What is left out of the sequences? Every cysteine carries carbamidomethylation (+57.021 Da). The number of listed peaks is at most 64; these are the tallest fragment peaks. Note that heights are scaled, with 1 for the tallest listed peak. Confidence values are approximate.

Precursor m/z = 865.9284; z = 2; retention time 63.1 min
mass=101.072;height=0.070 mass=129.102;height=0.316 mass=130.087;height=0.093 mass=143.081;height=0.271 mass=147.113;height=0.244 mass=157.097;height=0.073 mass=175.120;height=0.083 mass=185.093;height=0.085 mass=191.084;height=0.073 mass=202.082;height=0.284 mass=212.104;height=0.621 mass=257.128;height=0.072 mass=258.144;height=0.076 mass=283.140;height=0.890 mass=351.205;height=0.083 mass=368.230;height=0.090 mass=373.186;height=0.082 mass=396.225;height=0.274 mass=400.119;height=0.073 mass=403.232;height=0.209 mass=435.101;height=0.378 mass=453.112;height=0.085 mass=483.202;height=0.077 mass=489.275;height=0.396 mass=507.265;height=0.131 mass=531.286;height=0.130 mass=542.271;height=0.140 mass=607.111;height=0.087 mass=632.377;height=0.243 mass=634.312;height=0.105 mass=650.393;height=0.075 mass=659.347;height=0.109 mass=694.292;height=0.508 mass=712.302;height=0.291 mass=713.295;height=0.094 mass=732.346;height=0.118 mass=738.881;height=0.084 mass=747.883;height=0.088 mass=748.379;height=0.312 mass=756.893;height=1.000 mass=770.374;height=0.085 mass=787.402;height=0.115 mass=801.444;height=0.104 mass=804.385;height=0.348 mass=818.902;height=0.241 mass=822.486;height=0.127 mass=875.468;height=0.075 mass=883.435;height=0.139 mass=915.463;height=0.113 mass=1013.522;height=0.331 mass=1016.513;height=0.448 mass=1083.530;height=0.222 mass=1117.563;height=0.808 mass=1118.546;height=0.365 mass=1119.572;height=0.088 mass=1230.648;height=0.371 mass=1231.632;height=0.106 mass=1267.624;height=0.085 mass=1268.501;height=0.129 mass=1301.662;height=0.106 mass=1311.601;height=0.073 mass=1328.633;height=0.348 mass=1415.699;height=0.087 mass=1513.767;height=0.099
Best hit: SMPNALTTQQQQQQK
Confidence: 0.99
Other possibilities: -
Mass error: +0.3 ppm | From protein: WW domain-containing transcription regulator protein 1 (WWTR1, Q9GZV5) | Neutral mass: 1729.842 Da
Peak assignments: 756.893 y13²⁺, 283.140 int. PNA, 1117.563 y9, 1016.513 y8, 1230.648 y10, 1328.633 b12, 129.102 y1-H2O, 748.379 y13-NH3²⁺, 396.225 int. PNAL, 147.113 y1, 403.232 y3, 531.286 y4, 787.402 y6, 915.463 y7, 659.347 y5, 1301.662 y11, 130.087 y1-NH3, 747.883 y13-H2O²⁺, 1415.699 y12, 770.374 y6-NH3, 483.202 b5-H2O, 258.144 y2-NH3, 1311.601 b12-NH3, 191.084 a2, 101.072 Imm-Q

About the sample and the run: The sample was taken from Homo sapiens. Conditions of this sample: material: cell line; strain: IGROV1CP. Peptides were fragmented with HCD.